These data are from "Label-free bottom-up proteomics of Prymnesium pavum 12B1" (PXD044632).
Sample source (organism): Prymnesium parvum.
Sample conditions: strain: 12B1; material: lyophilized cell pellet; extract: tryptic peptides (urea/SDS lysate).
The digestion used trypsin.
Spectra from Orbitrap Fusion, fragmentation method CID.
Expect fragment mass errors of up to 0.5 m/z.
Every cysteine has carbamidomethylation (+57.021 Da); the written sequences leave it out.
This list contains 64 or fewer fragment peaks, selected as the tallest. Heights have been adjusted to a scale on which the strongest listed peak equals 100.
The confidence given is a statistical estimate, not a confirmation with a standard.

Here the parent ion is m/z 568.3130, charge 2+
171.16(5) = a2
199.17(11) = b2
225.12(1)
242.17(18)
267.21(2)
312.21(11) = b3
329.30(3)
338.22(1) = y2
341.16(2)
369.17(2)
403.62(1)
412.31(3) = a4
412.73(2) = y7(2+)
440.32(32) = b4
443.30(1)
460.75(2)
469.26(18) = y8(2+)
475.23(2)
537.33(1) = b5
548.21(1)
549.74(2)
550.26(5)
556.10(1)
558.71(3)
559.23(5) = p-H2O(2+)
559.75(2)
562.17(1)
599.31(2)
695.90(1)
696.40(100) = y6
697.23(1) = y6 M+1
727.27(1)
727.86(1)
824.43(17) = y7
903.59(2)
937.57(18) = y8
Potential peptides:
1. VVLQPGGFYR - very high
Chemical formula: C54H82N14O13
Monoisotopic mass: 1134.6186 Da
Precursor mass error: -6.3 ppm
Matched intensity: 79%
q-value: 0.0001
From protein: Cysteinyl-tRNA ligase anticodon binding domain-containing protein (AB1Y20_005677, A0AB34J786)
Protein positions: 479-488
Residues the ladder does not order: G6-F8, Y9-R10